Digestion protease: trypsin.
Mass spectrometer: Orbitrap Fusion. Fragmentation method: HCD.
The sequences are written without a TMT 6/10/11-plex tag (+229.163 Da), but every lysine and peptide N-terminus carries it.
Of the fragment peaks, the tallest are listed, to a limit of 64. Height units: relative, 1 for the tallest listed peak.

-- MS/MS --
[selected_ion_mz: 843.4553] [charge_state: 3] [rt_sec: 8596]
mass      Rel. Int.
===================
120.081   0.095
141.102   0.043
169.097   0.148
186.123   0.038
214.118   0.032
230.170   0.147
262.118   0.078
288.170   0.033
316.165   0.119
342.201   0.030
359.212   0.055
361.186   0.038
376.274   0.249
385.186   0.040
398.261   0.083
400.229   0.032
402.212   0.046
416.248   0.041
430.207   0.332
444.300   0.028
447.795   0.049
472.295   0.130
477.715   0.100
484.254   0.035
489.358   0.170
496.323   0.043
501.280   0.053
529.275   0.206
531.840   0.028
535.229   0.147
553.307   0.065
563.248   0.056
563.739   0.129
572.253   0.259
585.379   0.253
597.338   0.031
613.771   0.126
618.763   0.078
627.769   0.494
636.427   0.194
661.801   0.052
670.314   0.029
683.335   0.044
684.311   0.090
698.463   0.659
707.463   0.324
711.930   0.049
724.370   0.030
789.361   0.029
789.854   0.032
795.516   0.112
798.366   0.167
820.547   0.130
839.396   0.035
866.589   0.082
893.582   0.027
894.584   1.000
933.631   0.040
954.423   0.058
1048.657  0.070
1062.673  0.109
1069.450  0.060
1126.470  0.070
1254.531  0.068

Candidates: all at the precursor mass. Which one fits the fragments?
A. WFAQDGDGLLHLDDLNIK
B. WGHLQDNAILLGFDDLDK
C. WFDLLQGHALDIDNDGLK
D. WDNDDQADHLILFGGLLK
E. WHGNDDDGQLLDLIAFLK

Result: E, WHGNDDDGQLLDLIAFLK. Matched b and y ions per candidate: 4 for A, 2 for B, 3 for C, 3 for D and 21 for E.

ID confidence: 99%
Assignments: 120.081: Imm-F, 230.170: whole tag, 342.201: internal LLD, 376.274: y1, 416.248: b1, 477.715: b6++, 489.358: y2, 535.229: b7++, 553.307: b2, 563.739: b8++, 618.763: b9-H2O++, 627.769: b9++, 636.427: y3, 684.311: b10++, 707.463: y4, 724.370: b4, 789.361: b12-H2O++, 789.854: b12-NH3++, 798.366: b12++, 820.547: y5, 839.396: b5, 933.631: y6, 954.423: b6, 1048.657: y7, 1069.450: b7, 1126.470: b8, 1254.531: b9